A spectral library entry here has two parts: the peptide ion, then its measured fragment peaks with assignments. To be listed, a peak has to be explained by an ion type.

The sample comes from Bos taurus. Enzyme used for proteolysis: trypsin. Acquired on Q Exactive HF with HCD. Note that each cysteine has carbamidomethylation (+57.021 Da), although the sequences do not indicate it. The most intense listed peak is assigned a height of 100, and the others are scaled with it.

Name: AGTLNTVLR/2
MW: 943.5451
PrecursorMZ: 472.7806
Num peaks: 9
175.119 74 y1
212.103 19 b3-H2O
230.114 25 b3
288.199 12 y2
387.268 13 y3
428.250 13 y8-H2O²⁺
488.318 33 y4
602.362 100 y5
715.445 45 y6
Estimated confidence: 0.99

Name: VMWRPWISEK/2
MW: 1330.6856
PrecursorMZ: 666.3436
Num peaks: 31
129.102 57 y1-H2O
130.086 43 y1-NH3
147.113 100 y1
159.092 50 immonium W
173.128 28 IS-CO internal
183.113 37 IS-H2O internal
201.122 35 IS internal
203.121 95 a2
231.116 28 b2
258.145 47 y2-H2O
276.158 30 y2
363.187 76 y3
476.271 16 y4
551.295 15 y8²⁺
573.296 43 b4
616.814 34 y9²⁺
657.349 21 precursor-H2O²⁺
657.842 15 precursor-NH3²⁺
759.400 40 y6
856.428 72 b6
915.499 21 y7
941.515 89 a7
969.513 71 b7
1028.543 28 a8
1038.528 18 b8-H2O
1056.545 51 b8
1084.555 21 y8-NH3
1101.582 76 y8
1157.590 54 a9
1185.583 57 b9
1232.614 38 y9
Estimated confidence: 0.90